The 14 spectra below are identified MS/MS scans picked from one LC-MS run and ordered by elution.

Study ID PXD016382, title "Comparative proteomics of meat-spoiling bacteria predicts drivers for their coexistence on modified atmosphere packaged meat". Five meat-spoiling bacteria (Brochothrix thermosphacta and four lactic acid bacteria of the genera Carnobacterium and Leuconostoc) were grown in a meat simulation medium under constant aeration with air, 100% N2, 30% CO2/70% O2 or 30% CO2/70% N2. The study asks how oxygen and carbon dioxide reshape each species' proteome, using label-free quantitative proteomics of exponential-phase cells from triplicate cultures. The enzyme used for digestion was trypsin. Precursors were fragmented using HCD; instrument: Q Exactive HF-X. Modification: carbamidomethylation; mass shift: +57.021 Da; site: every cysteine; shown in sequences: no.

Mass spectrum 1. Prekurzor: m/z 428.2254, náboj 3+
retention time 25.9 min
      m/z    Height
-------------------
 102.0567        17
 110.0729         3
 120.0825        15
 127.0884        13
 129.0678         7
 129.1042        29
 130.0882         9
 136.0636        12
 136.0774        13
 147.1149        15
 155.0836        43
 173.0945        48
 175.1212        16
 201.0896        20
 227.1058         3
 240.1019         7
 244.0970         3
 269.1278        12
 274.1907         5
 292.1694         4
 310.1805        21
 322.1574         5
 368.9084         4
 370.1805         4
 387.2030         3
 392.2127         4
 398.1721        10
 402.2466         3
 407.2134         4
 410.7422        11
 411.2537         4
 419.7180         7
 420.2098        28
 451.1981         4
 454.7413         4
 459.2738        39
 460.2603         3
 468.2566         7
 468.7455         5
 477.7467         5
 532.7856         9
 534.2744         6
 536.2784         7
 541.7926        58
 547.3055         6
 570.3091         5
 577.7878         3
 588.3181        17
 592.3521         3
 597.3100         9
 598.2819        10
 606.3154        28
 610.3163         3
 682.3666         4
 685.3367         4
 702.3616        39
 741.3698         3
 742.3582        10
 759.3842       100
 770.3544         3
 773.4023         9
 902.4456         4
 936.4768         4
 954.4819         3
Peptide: AEFDRKPEYK
Match probability: 0.99
Alternatives: nothing close
Modifications: none
Assignments:
ion	m/z
Imm-E	102.0567
Imm-F	120.0825
y1-H2O	129.1042
y1-NH3	130.0882
Imm-Y	136.0774
y1	147.1149
a2	173.0945
b2	201.0896
y2-H2O	292.1694
y2	310.1805
y6^2	410.7422
y7^2	468.2566
y8-H2O^2	532.7856
y4	536.2784
y8^2	541.7926
int. FDRK	547.3055
y9-H2O^2	597.3100
y9^2	606.3154

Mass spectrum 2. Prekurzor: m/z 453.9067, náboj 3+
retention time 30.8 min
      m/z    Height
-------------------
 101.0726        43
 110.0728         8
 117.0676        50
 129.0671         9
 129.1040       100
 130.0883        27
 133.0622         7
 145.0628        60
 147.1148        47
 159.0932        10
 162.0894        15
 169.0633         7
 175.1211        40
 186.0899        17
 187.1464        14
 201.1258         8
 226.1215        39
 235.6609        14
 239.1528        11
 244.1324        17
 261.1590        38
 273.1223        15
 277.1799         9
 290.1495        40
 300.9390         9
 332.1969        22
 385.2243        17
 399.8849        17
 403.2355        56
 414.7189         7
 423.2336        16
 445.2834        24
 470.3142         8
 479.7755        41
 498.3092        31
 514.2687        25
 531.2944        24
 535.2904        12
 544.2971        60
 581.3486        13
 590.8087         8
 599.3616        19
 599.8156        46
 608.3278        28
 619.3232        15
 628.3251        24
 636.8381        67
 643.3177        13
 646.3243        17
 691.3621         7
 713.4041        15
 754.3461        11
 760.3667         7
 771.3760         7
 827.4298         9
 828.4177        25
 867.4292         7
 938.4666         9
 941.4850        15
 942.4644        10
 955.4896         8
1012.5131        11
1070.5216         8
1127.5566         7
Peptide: SGQELREDLANK
Match probability: 0.99
Alternatives: nothing close
Modifications: none
Assignments:
ion	m/z
Imm-Q	101.0726
a2	117.0676
y1-H2O	129.1040
y1-NH3	130.0883
b2	145.0628
y1	147.1148
int. GQ	186.0899
y2-NH3	244.1324
y2	261.1590
b3	273.1223
y3	332.1969
y7-NH3^2	414.7189
y7^2	423.2336
y4	445.2834
y8^2	479.7755
int. LRED	514.2687
y9-H2O^2	535.2904
y9^2	544.2971
y10-NH3^2	599.8156
y10^2	608.3278
y11-NH3^2	628.3251
y11^2	636.8381
Probably co-isolated: VRELTNDQLDR/3 at m/z 453.58, with y1 175.1211, y2 290.1495, b3 385.2243, y3 403.2355, b4 498.3092, y4 531.2944, b5 599.3616, y5 646.3243, b6 713.4041, y6 760.3667

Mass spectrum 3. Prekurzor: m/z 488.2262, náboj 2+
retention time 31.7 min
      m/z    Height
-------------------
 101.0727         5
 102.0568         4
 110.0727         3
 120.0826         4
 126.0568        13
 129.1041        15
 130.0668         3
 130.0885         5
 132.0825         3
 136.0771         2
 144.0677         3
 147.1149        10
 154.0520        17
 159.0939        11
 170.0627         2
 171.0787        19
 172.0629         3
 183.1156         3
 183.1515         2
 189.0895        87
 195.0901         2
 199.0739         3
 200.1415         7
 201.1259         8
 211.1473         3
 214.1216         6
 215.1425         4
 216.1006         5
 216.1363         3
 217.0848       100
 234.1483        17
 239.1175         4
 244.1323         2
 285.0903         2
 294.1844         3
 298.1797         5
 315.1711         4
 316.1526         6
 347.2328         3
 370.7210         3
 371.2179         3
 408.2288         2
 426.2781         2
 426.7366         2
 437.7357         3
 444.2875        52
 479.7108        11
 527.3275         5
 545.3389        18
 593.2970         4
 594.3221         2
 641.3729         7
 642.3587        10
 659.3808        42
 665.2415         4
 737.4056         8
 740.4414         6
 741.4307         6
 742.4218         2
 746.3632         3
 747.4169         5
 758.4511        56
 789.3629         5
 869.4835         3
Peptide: WDEHNFK
Match probability: 0.90
Alternatives: nothing close
Modifications: none
Assignments:
ion	m/z
Imm-H	110.0727
Imm-F	120.0826
y1-NH3	130.0885
y1	147.1149
Imm-W	159.0939
y2	294.1844
y3	408.2288
p-NH3^2	479.7108
b5-NH3	665.2415
y6	789.3629

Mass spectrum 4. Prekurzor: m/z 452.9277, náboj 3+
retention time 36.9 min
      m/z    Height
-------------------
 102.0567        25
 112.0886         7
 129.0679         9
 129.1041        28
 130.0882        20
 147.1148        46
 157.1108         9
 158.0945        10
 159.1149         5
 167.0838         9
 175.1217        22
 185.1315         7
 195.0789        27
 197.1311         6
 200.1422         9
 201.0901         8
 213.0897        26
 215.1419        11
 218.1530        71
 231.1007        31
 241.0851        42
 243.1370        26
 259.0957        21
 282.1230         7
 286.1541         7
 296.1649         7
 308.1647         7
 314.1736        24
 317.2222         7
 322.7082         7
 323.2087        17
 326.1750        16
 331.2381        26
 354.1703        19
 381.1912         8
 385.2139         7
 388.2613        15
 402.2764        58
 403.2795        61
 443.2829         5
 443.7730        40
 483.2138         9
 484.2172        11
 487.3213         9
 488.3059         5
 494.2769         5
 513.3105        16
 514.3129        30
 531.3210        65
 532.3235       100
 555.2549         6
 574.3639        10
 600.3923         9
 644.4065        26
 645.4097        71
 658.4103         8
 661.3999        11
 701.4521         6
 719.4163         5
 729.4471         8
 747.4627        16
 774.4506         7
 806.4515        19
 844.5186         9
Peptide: SGHVITTSSVAGLK
Match probability: 0.90
Alternatives: nothing close
Modifications: none
Assignments:
ion	m/z
y1-H2O	129.1041
y1-NH3	130.0882
y1	147.1148
y3^2	159.1149
b3	282.1230
y3	317.2222
b4	381.1912
y4	388.2613
b5	494.2769
y6	574.3639
y7	661.3999

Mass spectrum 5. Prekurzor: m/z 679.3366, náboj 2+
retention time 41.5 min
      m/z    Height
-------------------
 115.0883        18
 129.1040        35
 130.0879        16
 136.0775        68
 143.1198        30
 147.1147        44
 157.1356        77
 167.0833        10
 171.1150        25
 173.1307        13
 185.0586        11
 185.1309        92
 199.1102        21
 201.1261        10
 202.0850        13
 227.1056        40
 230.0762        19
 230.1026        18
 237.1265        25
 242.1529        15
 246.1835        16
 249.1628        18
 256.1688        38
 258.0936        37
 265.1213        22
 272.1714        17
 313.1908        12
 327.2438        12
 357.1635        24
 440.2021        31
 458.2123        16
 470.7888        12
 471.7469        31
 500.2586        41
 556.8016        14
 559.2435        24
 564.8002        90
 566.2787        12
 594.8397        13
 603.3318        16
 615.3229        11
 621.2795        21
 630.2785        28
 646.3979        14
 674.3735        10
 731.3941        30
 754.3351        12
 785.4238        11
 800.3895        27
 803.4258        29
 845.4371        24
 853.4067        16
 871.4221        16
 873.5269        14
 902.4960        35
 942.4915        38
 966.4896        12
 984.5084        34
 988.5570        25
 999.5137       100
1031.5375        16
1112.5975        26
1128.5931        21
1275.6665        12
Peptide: DNPEVDEEALVK
Match probability: 0.98
Alternatives: nothing close
Modifications: none
Assignments:
ion	m/z
y1-H2O	129.1040
y1-NH3	130.0879
y1	147.1147
a2	202.0850
y2	246.1835
y10^2	564.8002
y7	803.4258
y8	902.4960
y9	1031.5375
y10	1128.5931

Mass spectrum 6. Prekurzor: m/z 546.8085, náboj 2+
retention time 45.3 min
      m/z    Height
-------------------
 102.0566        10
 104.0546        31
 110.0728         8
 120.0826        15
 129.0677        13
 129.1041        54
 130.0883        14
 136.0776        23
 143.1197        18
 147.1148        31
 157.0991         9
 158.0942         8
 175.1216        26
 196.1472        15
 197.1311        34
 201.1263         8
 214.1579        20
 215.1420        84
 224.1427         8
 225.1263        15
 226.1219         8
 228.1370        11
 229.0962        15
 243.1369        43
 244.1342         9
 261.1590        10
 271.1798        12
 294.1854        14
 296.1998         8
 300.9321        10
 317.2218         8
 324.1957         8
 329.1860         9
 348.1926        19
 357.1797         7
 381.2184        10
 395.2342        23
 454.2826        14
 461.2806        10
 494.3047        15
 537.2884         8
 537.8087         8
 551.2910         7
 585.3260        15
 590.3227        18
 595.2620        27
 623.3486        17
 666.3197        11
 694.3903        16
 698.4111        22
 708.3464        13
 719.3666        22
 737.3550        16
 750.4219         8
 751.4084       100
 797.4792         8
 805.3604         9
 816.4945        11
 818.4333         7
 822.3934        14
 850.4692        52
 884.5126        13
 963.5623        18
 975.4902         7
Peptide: ELVGAEVTFK
Match probability: 0.99
Alternatives: nothing close
Modifications: none
Assignments:
ion	m/z
a1	102.0566
Imm-F	120.0826
int. GA	129.0677
y1-H2O	129.1041
y1-NH3	130.0883
y1	147.1148
int. VG	157.0991
int. VT	201.1263
a2	215.1420
b2-H2O	225.1263
int. VGA	228.1370
b2	243.1369
y2	294.1854
b3-H2O	324.1957
int. VGAE	357.1797
b4-H2O	381.2184
y3	395.2342
y4	494.3047
y5	623.3486
y6	694.3903
y7	751.4084
y9	963.5623

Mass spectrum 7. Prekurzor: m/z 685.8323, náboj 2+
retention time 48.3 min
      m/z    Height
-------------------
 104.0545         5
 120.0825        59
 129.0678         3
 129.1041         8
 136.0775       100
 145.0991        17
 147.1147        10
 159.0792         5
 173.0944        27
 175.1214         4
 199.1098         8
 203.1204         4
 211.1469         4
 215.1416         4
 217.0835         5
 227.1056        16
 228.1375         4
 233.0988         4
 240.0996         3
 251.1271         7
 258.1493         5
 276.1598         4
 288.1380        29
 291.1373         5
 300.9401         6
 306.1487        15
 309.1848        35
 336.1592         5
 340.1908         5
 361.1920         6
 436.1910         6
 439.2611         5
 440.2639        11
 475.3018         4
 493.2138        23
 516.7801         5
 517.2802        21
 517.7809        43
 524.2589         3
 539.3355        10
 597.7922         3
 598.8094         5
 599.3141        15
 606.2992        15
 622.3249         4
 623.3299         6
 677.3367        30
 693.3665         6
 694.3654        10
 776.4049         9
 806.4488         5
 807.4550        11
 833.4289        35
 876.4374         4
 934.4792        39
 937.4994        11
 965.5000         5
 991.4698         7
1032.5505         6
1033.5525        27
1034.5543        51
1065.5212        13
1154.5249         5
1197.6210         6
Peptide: ASFMTGVALGCEK
Match probability: 0.99
Alternatives: nothing close
Modifications: only the fixed ones
Assignments:
ion	m/z
Imm-M	104.0545
Imm-F	120.0825
y1-H2O	129.1041
y1	147.1147
b2	159.0792
int. GVA	228.1375
y2-H2O	258.1493
y2	276.1598
b3-H2O	288.1380
b3	306.1487
y3	436.1910
y4	493.2138
y10-H2O^2	524.2589
y11-H2O^2	597.7922
y5	606.2992
y6	677.3367
y7	776.4049
y8	833.4289
y9	934.4792
y10	1065.5212

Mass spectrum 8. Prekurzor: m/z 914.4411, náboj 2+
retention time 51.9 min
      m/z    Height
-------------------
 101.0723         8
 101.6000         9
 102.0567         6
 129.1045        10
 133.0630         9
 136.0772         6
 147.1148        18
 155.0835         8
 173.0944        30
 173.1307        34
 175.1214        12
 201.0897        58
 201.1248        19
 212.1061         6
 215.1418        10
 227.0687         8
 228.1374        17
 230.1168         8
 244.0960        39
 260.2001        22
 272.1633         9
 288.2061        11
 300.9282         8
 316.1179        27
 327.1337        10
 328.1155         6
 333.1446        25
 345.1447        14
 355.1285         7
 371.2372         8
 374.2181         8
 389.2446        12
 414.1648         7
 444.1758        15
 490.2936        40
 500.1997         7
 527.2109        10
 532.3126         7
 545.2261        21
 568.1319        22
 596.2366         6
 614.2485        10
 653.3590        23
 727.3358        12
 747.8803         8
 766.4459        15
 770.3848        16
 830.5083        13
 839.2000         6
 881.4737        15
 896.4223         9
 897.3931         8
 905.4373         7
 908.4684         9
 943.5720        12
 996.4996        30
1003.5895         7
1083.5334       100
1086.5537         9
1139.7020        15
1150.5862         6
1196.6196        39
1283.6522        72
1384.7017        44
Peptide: AEDQTSLSDDLYTELK
Match probability: 0.99
Alternatives: nothing close
Modifications: none
Assignments:
ion	m/z
Imm-Q	101.0723
Imm-E	102.0567
y1-H2O	129.1045
Imm-Y	136.0772
y1	147.1148
a2	173.0944
int. SL-CO	173.1307
b2	201.0897
int. SL	201.1248
int. QT-H2O	212.1061
int. QT	230.1168
int. DQ	244.0960
y2	260.2001
b3	316.1179
int. DQT-H2O	327.1337
int. DQT	345.1447
y3-H2O	371.2372
y3	389.2446
b4	444.1758
y4	490.2936
b5-H2O	527.2109
b5	545.2261
b6-H2O	614.2485
y5	653.3590
b7-H2O	727.3358
y13-H2O^2	747.8803
y6	766.4459
y7	881.4737
p-H2O^2	905.4373
y8	996.4996
y9	1083.5334
y10	1196.6196
y11	1283.6522
y12	1384.7017

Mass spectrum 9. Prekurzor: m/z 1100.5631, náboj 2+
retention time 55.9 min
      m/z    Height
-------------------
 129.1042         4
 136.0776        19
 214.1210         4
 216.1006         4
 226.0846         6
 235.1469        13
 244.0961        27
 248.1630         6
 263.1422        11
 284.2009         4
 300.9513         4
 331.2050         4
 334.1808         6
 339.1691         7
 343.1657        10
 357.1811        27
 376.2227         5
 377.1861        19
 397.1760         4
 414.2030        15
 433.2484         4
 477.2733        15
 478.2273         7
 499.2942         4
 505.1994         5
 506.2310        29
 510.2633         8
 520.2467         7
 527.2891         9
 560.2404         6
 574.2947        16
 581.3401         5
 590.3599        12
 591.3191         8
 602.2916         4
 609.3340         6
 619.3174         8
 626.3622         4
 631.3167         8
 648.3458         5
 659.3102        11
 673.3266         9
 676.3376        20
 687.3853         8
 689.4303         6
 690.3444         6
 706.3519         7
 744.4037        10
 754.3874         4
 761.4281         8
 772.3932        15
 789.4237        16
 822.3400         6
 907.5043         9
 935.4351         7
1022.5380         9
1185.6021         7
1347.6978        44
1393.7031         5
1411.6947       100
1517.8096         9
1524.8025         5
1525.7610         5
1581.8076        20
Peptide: YVNELGLPEYDAM[Oxidation]VLTQTK
Match probability: 0.99
Alternatives: nothing close
Modifications: oxidation on M13
Assignments:
ion	m/z
y1-H2O	129.1042
Imm-Y	136.0776
int. VN	214.1210
int. NE-CO	216.1006
int. NE-H2O	226.0846
a2	235.1469
int. NE	244.0961
y2	248.1630
b2	263.1422
int. LGL	284.2009
int. NEL-H2O	339.1691
int. VNE	343.1657
int. NEL	357.1811
y3	376.2227
b3	377.1861
int. NELG	414.2030
y4	477.2733
int. PEYD	505.1994
b4	506.2310
y5	590.3599
a5	591.3191
b5-NH3	602.2916
b5	619.3174
a6	648.3458
b6-NH3	659.3102
b6	676.3376
y6	689.4303
y12^2	706.3519
y13-NH3^2	754.3874
a7	761.4281
b7-NH3	772.3932
b7	789.4237
y8	907.5043
y9	1022.5380
y10	1185.6021
y12-CH4SO	1347.6978
y12-H2O	1393.7031
y12	1411.6947
y14-CH4SO	1517.8096
y14	1581.8076

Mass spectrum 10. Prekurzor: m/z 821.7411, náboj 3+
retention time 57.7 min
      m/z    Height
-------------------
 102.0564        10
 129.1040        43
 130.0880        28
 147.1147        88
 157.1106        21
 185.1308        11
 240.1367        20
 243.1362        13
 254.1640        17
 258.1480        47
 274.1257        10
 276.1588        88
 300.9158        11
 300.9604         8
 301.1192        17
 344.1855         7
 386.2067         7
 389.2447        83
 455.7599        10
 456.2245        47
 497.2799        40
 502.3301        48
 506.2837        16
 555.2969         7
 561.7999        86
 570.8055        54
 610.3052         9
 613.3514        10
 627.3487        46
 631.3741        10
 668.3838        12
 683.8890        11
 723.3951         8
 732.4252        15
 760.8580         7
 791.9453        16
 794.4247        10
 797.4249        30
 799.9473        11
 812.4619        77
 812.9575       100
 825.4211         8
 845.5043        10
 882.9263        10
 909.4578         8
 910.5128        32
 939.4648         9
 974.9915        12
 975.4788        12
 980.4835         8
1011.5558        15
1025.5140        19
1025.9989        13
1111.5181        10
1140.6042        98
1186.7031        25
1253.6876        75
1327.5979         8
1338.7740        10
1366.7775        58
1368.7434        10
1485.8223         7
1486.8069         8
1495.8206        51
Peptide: ADNLTALMITHNMQDALTYGNR
Match probability: 0.90
Alternatives: nothing close
Modifications: none
Assignments:
ion	m/z
y1-H2O	157.1106
b3	301.1192
y5	610.3052
y6	723.3951
y13^2	760.8580
y7	794.4247
y15^2	882.9263
y8	909.4578
y16^2	939.4648
y17^2	974.9915
y18^2	1025.5140
Probably co-isolated: RPSDVLEITEILEK/2 at m/z 821.47, with y1 147.1147, b2 254.1640, y2 276.1588, y3 389.2447, b4 456.2245, y4 502.3301, b5 555.2969, y5 631.3741, b6 668.3838, y6 732.4252, b7 797.4249, b8 910.5128, b10 1140.6042, b11 1253.6876, b12 1366.7775, y13 1485.8223, b13 1495.8206

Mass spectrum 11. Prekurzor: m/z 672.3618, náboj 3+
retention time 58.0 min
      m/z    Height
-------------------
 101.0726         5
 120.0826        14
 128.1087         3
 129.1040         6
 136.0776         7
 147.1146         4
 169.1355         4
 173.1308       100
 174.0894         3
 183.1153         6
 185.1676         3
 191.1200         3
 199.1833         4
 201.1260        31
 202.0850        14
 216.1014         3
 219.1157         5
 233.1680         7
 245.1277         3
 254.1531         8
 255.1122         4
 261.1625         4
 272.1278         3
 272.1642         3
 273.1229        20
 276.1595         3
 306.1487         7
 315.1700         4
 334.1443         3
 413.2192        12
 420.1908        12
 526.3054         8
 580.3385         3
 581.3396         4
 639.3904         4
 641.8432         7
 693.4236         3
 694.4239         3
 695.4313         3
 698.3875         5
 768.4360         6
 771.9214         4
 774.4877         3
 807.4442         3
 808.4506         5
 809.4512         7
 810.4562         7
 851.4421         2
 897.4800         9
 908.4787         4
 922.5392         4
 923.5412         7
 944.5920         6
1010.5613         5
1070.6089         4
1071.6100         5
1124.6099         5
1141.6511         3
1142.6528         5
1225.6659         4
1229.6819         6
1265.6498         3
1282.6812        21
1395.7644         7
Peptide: TVNSAFIGTNLEEILHEK
Match probability: 0.99
Alternatives: nothing close
Modifications: none
Assignments:
ion	m/z
Imm-F	120.0826
y1-H2O	129.1040
y1	147.1146
a2	173.1308
int. NS-CO	174.0894
b2-H2O	183.1153
int. AF-CO	191.1200
b2	201.1260
int. NS	202.0850
int. TN	216.1014
int. AF	219.1157
int. FI-CO	233.1680
int. IGT-H2O	254.1531
int. NSA-H2O	255.1122
int. FI	261.1625
int. IGT	272.1642
int. NSA	273.1229
y2	276.1595
int. SAF	306.1487
b3	315.1700
y3	413.2192
int. NSAF	420.1908
y4	526.3054
y5	639.3904
y11^2	641.8432
y12^2	698.3875
y6	768.4360
y13^2	771.9214
y14^2	807.4442
y7	897.4800
y8	1010.5613
y9	1124.6099
y10	1225.6659
y11-NH3	1265.6498
y11	1282.6812
y12	1395.7644

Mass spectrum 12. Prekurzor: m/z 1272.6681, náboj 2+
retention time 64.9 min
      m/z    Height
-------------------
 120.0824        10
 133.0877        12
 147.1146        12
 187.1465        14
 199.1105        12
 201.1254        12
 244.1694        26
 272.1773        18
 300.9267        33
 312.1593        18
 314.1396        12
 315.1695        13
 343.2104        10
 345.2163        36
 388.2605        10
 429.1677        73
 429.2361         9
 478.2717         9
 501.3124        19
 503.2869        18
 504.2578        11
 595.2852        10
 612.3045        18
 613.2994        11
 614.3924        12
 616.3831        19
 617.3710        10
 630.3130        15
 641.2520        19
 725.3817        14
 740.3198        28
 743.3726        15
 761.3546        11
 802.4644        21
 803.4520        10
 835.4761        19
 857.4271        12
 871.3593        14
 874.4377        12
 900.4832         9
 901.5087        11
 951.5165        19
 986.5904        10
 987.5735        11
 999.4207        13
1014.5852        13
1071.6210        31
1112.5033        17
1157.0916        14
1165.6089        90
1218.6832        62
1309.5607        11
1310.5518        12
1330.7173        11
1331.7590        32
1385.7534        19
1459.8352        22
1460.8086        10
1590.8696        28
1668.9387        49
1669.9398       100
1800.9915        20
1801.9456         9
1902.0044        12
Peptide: TIPTDDPDVMQIFGGTEILGVTPK
Match probability: 0.99
Alternatives: nothing close
Modifications: none
Assignments:
ion	m/z
Imm-F	120.0824
y1	147.1146
a2	187.1465
y2	244.1694
int. PDV	312.1593
int. PTD	314.1396
y3	345.2163
int. PTDD	429.1677
y5	501.3124
y6	614.3924
y18^2	951.5165
y10	1014.5852
y11	1071.6210
y22-NH3^2	1157.0916
y22^2	1165.6089
y12	1218.6832
y13	1331.7590
y14	1459.8352
y15	1590.8696
y18	1902.0044

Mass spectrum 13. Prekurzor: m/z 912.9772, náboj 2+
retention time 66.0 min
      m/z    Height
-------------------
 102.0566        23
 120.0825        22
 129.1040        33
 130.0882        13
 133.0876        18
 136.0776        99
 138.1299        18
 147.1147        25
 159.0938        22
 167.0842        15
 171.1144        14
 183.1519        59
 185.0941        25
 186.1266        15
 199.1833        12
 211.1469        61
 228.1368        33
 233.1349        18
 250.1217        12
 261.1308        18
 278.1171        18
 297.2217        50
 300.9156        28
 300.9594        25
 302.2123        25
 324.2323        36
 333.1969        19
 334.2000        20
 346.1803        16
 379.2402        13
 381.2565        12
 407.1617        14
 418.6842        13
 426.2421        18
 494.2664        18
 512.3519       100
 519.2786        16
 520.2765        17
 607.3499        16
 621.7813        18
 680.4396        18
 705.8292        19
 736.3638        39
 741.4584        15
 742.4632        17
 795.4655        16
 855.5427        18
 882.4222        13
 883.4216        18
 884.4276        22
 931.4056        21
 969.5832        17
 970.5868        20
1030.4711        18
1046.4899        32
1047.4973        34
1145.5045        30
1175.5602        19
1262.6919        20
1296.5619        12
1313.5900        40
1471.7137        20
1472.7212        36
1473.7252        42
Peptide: TAQDGGMGNVVDPAPLLGL
Match probability: 0.90
Alternatives: nothing close
Modifications: none
Assignments:
ion	m/z
y2-H2O	171.1144
y3	302.2123
y5	512.3519
y7	680.4396
y8	795.4655
b10	931.4056
b11	1030.4711
b12	1145.5045
b14-NH3	1296.5619
b14	1313.5900

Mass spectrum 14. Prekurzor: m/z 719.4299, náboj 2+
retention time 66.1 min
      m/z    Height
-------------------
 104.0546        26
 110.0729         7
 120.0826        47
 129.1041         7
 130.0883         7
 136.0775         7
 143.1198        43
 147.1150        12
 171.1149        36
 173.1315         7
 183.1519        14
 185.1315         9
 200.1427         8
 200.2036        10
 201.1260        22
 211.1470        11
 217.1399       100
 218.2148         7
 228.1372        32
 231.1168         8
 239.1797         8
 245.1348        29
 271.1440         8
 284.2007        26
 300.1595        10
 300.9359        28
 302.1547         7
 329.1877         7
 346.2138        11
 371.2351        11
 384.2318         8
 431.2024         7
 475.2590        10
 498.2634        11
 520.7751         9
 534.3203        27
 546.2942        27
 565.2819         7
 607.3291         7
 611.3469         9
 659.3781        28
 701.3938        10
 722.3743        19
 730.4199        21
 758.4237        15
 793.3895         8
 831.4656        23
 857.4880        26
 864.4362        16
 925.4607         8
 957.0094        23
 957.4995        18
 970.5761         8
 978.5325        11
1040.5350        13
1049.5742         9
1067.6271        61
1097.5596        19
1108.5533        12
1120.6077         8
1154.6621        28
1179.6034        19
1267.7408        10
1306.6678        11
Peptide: GILSPIVFLTSYK
Match probability: 0.99
Alternatives: nothing close
Modifications: none
Assignments:
ion	m/z
Imm-F	120.0826
y1-H2O	129.1041
y1-NH3	130.0883
Imm-Y	136.0775
a2	143.1198
y1	147.1150
b2	171.1149
b3	284.2007
b4	371.2351
y4	498.2634
y9^2	534.3203
y5	611.3469
y6	758.4237
y7	857.4880
y8	970.5761
y9	1067.6271
y10	1154.6621
y11	1267.7408
Probably co-isolated: MLADIAVHDAAAFTALAEQAK/3 at m/z 719.72, with b2 245.1348, y3 346.2138, b4 431.2024, y4 475.2590, y5 546.2942, y6 659.3781, y7 730.4199, y8 831.4656, y9 978.5325, y10 1049.5742, y11 1120.6077, b12 1179.6034